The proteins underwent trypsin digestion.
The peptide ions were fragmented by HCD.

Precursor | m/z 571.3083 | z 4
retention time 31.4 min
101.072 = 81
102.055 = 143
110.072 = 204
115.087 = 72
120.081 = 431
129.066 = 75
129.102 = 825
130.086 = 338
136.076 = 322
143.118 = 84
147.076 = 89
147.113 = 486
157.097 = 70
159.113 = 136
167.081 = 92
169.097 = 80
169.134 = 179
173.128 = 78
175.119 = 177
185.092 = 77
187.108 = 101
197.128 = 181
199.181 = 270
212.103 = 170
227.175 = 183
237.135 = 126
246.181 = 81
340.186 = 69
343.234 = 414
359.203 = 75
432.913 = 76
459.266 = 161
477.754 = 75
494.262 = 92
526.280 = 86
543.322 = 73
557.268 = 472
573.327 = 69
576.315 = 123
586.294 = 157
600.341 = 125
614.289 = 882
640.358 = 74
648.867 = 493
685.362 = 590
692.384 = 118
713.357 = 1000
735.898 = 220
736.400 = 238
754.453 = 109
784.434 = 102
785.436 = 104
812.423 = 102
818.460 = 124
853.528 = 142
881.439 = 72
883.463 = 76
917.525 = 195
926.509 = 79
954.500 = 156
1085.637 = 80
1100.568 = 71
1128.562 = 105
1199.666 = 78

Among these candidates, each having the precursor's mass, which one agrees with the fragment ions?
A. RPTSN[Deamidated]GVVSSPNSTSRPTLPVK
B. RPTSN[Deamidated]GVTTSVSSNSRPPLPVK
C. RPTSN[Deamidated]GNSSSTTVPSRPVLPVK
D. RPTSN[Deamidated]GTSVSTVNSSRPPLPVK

Answer A: RPTSN[Deamidated]GVVSSPNSTSRPTLPVK.

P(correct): 0.99
Marked peaks: b7 = 713.357 | b6 = 614.289 | y1-H2O = 129.102 | a7 = 685.362 | y12²⁺ = 648.867 | y1 = 147.113 | b5 = 557.268 | y3 = 343.234 | y1-NH3 = 130.086 | y14²⁺ M+1 = 736.400 | y14²⁺ = 735.898 | int(PV) = 197.128 | int(PV-CO) = 169.134 | int(PN) = 212.103 | a6 = 586.294 | int(VS-CO) = 159.113 | b2-NH3 = 237.135 | y11²⁺ = 600.341 | y13²⁺ = 692.384 | y15²⁺ = 785.436 | a8 = 784.434 | b8 = 812.423 | int(VS) = 187.108 | int(SP-H2O) = 167.081 | y2 = 246.181 | y10 = 1085.637 | int(VS-H2O) = 169.097 | y11 = 1199.666 | int(SP) = 185.092 | y12³⁺ = 432.913 | y12-NH3²⁺ = 640.358 | y10²⁺ = 543.322 | int(GV) = 157.097